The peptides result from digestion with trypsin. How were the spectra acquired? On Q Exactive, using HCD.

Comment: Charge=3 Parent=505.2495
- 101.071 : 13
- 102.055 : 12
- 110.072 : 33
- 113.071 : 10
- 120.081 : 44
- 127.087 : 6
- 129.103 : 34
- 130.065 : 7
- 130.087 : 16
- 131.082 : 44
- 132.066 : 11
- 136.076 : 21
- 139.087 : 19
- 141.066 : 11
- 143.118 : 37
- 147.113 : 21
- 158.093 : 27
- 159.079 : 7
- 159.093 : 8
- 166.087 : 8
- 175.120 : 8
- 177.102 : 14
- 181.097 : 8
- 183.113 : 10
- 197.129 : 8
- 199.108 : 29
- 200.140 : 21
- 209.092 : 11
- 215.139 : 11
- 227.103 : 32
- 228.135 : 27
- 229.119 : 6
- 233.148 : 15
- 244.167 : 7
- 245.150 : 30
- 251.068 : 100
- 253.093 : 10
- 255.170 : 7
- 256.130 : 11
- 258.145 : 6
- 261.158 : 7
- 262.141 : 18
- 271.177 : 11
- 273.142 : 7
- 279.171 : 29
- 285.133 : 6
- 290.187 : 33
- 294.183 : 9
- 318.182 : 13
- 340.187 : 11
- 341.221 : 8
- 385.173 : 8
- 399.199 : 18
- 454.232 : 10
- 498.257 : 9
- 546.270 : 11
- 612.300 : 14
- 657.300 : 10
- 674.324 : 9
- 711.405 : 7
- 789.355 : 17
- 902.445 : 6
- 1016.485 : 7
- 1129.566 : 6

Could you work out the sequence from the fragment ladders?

The precursor sits at m/z 505.2495 with charge 3+, so the neutral mass is 1512.727 Da.

From the C-terminus, the y series, with water plus one proton (19.018) as its origin:
y1 147.113: +128.095 = K
y2 262.141: +115.028 = D
y3 399.199: +137.058 = H
y4 546.270: +147.071 = F
y5 674.324: +128.054 = Q
y6 789.355: +115.031 = D
y7 902.445: +113.090 = L/I
y8 1016.485: +114.040 = N
y9 1129.566: +113.081 = L/I
From the last y ion to the intact peptide (MH+): 384.17 = an unresolved gap

b series, read from the N-terminus, starting from a proton (1.007):
b1 159.079: +158.072 = T with the terminal +57.02
b2 256.130: +97.051 = P
b3 385.173: +129.043 = E
b4 498.257: +113.084 = L/I
b5 612.300: +114.043 = N

Result: (+57.02)-TPELNLDQFHDK, 1512.721 Da (calculated). Note that the steps do not separate L from I.

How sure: strong
Peak assignments: Imm-Q at 101.071; Imm-E at 102.055; Imm-H at 110.072; Imm-F at 120.081; y1-H2O at 129.103; y1-NH3 at 130.087; a1 at 131.082; y1 at 147.113; b1 at 159.079; a2 at 228.135; b2 at 256.130; y2 at 262.141; internal PEL at 340.187; internal LNL at 341.221; b3 at 385.173; y3 at 399.199; internal PELN at 454.232; b4 at 498.257; y4 at 546.270; b5 at 612.300; y5-NH3 at 657.300; y5 at 674.324; y6 at 789.355; y7 at 902.445; y8 at 1016.485; y9 at 1129.566